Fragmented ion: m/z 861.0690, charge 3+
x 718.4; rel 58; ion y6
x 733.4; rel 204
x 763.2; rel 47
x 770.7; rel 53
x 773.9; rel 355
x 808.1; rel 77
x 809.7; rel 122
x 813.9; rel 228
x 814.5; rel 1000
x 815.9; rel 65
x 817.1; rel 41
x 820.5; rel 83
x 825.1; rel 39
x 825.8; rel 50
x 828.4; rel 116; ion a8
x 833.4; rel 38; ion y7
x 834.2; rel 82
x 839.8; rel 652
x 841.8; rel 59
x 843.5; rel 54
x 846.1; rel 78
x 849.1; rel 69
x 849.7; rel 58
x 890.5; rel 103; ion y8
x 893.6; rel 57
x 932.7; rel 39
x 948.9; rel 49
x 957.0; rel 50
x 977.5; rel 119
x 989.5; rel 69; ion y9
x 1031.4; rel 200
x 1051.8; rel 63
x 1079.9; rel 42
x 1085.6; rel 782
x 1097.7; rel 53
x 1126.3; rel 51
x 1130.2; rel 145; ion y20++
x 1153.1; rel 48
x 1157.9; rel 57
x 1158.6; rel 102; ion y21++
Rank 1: HQGVM[Oxidation]VGMGQK[Carboxymethyl]DSYVGDEAQSKR
Posterior probability: 15%
Also possible: HQGVMVGM[Oxidation]GQK[Carboxymethyl]DSYVGDEAQSKR (prob. 10%)
Positional isomers that this scan does not fully resolve.

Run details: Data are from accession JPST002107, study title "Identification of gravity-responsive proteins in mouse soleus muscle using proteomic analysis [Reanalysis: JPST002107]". Sample origin: Mus musculus. Peptides were produced with trypsin as the protease. Peptides were fragmented with CID and the spectra were recorded on LTQ Orbitrap Elite. Fragment tolerance: 0.5 m/z.